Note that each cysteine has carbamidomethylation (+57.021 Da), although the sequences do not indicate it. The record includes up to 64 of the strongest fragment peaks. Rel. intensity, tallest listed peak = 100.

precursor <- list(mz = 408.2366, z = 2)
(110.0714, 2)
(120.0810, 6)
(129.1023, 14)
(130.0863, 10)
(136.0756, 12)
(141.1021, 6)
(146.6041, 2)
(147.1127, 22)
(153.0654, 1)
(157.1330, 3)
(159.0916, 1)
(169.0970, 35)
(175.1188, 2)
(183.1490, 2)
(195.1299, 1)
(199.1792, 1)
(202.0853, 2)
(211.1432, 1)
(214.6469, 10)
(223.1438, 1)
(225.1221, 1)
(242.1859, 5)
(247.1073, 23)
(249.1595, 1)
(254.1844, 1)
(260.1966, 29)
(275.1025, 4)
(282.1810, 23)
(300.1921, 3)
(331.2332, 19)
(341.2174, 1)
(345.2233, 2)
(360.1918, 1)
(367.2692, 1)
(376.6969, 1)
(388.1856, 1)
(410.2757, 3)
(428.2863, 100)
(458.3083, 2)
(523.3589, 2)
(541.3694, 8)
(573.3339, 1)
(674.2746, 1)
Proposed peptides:
1) (pyro)-QYLPALK, 99%
Modified residues: cyclisation to pyroglutamate on the N-terminus
Molecular formula: C40H62N8O10
Calculated mass: 814.4589 Da
Precursor neutral mass: 814.459 Da
Stretches of unproven order: Q1-Y2
Ion assignments: 147.1127 = y1+; 260.1966 = y2+; 331.2332 = y3+; 428.2863 = y4+; 214.6469 = y4++; 541.3694 = y5+; 275.1025 = b2+; 388.1856 = b3+; 129.1023 = y1-H2O+; 130.0863 = y1-NH3+; 242.1859 = y2-H2O+; 410.2757 = y4-H2O+; 247.1073 = a2+; 360.1918 = a3+; 141.1021 = PA-CO internal; 169.0970 = PA internal; 183.1490 = LP-CO internal; 211.1432 = LP internal; 282.1810 = LPA internal; 136.0756 = immonium Y

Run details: Species: Mus musculus. Sample details: genotype: wild type; material: heart; extract: integral membrane fraction (carbonate-extracted); time: adult. Cleavage enzyme: trypsin.